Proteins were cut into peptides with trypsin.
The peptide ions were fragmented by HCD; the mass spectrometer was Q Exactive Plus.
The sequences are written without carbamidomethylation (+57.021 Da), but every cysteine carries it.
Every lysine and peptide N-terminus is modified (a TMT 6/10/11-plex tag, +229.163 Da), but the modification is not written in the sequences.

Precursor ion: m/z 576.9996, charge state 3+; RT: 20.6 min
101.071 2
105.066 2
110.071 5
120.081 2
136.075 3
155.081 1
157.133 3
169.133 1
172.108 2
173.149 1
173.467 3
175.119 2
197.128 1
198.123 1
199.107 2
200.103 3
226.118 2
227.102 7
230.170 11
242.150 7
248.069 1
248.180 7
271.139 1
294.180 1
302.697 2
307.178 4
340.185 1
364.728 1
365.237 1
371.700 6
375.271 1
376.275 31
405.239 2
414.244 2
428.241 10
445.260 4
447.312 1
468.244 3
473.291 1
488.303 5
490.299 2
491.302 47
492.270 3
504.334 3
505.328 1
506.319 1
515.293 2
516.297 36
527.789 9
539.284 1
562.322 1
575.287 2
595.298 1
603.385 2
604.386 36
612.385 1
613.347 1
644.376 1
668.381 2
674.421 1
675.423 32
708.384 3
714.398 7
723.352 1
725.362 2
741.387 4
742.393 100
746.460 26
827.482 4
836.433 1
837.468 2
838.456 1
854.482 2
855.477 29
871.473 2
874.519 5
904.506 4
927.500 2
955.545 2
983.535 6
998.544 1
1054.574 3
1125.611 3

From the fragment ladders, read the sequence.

The precursor is at m/z 576.9996, its charge is 3+, and its neutral mass is 1727.977 Da.

y ladder as read from the C-terminus, with water plus a proton (19.018) as the base:
y1 376.275: +357.257 = K(+229.16)
y2 491.302: +115.027 = D
y3 604.386: +113.084 = L/I
y4 675.423: +71.037 = A
y5 746.460: +71.037 = A
y6 874.519: +128.059 = Q
The gap from the last y ion to the whole peptide (MH+) is 854.47, which corresponds to an open gap

Starting from a proton (1.007), the b series reads from the N-terminus:
b2 445.260: +444.253 = a mass that would fit N + T, or Q + S, after taking off the terminal +229.16
b3 516.297: +71.037 = A
b4 613.347: +97.050 = P
b5 742.393: +129.046 = E
b6 855.477: +113.084 = L/I
b7 983.535: +128.058 = Q
b8 1054.574: +71.039 = A
b9 1125.611: +71.037 = A
Delta (MH+ - H2O - last b): 585.36 = an open gap

Sequence with mass gaps: {444.253}APELQAALDK. Mass does not tell L from I, so L stands for either.

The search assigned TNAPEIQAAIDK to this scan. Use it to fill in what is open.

(tmt)-TN weighs 444.254, for the gap of 444.253.
Total: 1727.982 Da calculated, 1727.977 Da from the precursor.

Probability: 0.99
Fragment ions:
m/z 101.071: imm. Q
m/z 172.108: int(QA-CO)
m/z 199.107: int(PE-CO)
m/z 200.103: int(QA)
m/z 227.102: int(PE)
m/z 230.170: intact tag
m/z 242.150: int(IQ)
m/z 271.139: int(QAA)
m/z 294.180: y3-NH3 2+
m/z 302.697: y3 2+
m/z 340.185: int(PEI)
m/z 364.728: y5-H2O 2+
m/z 376.275: y1
m/z 405.239: y9 3+
m/z 445.260: b2
m/z 468.244: int(PEIQ)
m/z 473.291: y2-H2O
m/z 488.303: a3
m/z 491.302: y2
m/z 516.297: b3
m/z 539.284: int(PEIQA)
m/z 604.386: y3
m/z 613.347: b4
m/z 675.423: y4
m/z 714.398: a5
m/z 725.362: b5-NH3
m/z 742.393: b5
m/z 746.460: y5
m/z 827.482: a6
m/z 837.468: b6-H2O
m/z 838.456: b6-NH3
m/z 855.477: b6
m/z 874.519: y6
m/z 955.545: a7
m/z 983.535: b7
m/z 1054.574: b8
m/z 1125.611: b9